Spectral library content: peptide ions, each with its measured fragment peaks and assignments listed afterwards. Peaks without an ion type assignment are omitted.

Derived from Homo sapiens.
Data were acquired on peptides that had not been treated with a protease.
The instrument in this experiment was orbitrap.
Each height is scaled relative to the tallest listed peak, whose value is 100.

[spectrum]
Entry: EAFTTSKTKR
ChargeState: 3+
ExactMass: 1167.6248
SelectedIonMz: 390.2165
#m/e	relative abundance	label
120.081	100	immonium F
821.482	92	y(7)
720.435	74	y(6)
619.389	46	y(5)
968.553	42	y(8)
175.121	15	y(1)
404.262	15	y(3)
183.077	14	b(2)-18
84.045	13	immonium E-18
84.082	12	immonium K-17
950.545	12	y(8)-18
803.473	11	y(7)-18
532.359	10	y(4)
221.129	9	internal-FT-28
173.092	8	a(2)
102.056	8	a(1)
351.717	8	y(6)-18^2
323.522	5	y(8)^3
1039.579	5	y(9)
203.102	4	internal-TT
216.134	4	internal-SK
266.681	4	y(4)^2
303.214	3	y(2)
175.106	3	internal-TT-28
249.125	3	internal-FT
P(correct): 99%